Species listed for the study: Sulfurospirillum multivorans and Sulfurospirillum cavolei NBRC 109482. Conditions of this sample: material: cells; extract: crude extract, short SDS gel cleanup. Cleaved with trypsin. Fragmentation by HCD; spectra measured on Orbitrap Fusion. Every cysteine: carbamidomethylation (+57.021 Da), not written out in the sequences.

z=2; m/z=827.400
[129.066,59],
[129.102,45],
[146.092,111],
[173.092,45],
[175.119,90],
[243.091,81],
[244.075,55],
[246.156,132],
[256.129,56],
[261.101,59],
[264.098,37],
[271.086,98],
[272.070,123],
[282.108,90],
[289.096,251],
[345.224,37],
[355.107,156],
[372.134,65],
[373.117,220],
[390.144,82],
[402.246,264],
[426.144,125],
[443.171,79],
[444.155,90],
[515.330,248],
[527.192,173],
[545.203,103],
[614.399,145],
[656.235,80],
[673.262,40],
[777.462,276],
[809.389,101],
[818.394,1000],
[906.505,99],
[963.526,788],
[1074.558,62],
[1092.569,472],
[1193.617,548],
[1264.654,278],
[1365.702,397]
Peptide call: QCTATEGEYVLGVAR
P(correct): 99%
PTMs: only the fixed ones; Formula: C69H112N20O25S; Monoisotopic mass: 1652.7828 Da; Explained intensity: 84%; Cleavages seen: 13 of 14; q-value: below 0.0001; Protein: NADH-ubiquinone oxidoreductase chain G (SMUL_0201, A0AA86DX19); Organism: Sulfurospirillum multivorans
Fragment assignments: precursor-H2O++ (818.394); y9 (963.526); y11 (1193.617); y10 (1092.569); y13 (1365.702); y12 (1264.654); y7 (777.462); y4 (402.246); b2 (289.096); y5 (515.330); b3-NH3 (373.117); y6 (614.399); y2 (246.156); b2-NH3 (272.070); b5-NH3 (545.203); y8 (906.505); b2-H2O (271.086); y1 (175.119); b4-NH3 (444.155); b3 (390.144); b4-H2O (443.171); b3-H2O (372.134); y10-H2O (1074.558); a2 (261.101); int. TA (173.092); b6-H2O (673.262); y3 (345.224)